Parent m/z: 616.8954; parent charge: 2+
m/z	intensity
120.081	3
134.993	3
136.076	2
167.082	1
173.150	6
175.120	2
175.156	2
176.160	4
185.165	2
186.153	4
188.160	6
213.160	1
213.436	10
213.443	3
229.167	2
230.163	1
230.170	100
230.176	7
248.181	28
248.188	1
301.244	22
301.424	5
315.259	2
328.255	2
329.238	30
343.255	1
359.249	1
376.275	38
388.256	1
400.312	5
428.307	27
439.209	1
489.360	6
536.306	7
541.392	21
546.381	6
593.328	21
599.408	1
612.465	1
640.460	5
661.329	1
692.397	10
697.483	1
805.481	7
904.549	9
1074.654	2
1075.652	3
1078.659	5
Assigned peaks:
  230.17 cleaved tag
  376.28 y(1)
  329.24 b(1)
  428.31 b(2)
  301.24 a(1)
  593.33 y(3)
  541.39 b(3)
  692.40 y(4)
  904.55 y(6)
  805.48 y(5)
  536.31 y(2)
  640.46 b(4)
  400.31 a(2)
  185.17 VL-CO internal
  697.48 b(5)
  359.25 y(1)-NH3
  612.47 a(4)
  213.16 VL internal
Best match: [TMT6plex]-VVLVGC[Carbamidomethyl]K[TMT6plex]
ID confidence: secure
Theoretical neutral mass: 1231.7728 Da
Precursor error: +2.8 ppm
Bond coverage: 6 of 6
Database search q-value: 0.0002
Observed mass: 1231.776 Da
Order not fixed by the main ion series: none

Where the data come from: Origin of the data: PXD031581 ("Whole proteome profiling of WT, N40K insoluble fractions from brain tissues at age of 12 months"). The specimen is from Mus musculus. Insoluble proteome of hippocampus from 12-month-old wild-type and N40K transgenic mice (splicing-related Alzheimer's disease model) was profiled to find protein changes in insoluble fractions. Samples were TMT-multiplexed and fractionated by basic pH reverse-phase chromatography before LC-MS/MS. Conditions of this sample: run type: fraction series; material: hippocampus; time: 12 months of age; extract: RIPA-insoluble fraction (8 M urea, 2% SDS); tmt mix: wild type and N40K transgenic; fraction: 35. Peptides were produced with trypsin as the protease. Instrument used: Q Exactive HF. Fragmentation used: HCD.